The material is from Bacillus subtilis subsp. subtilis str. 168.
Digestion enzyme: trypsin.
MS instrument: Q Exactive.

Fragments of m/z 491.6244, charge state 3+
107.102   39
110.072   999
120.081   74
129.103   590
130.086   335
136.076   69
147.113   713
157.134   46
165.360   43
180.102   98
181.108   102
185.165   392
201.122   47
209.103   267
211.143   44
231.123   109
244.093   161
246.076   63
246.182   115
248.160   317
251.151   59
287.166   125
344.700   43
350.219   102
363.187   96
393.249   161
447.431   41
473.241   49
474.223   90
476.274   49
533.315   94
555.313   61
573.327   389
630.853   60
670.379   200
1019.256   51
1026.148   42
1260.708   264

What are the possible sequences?
VIHALTKHPLTDK, 0.98

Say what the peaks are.
110.072: H immonium
129.103: y1-H2O
130.086: y1-NH3
147.113: y1
181.108: int. HA-CO
185.165: a2
209.103: int. HA
211.143: int. PL
251.151: int. IH
287.166: y5++
350.219: b3
363.187: y3
476.274: y4
555.313: y5-H2O
573.327: y5
630.853: y11++
1260.708: y11

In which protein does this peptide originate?
Transaldolase (tal, P19669), residues 189 to 201.

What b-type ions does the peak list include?
b3.

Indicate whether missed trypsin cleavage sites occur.
The missed-cleavage count is 1, with no cut after K7.

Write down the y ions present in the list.
y1, y3, y4, y5 and y11.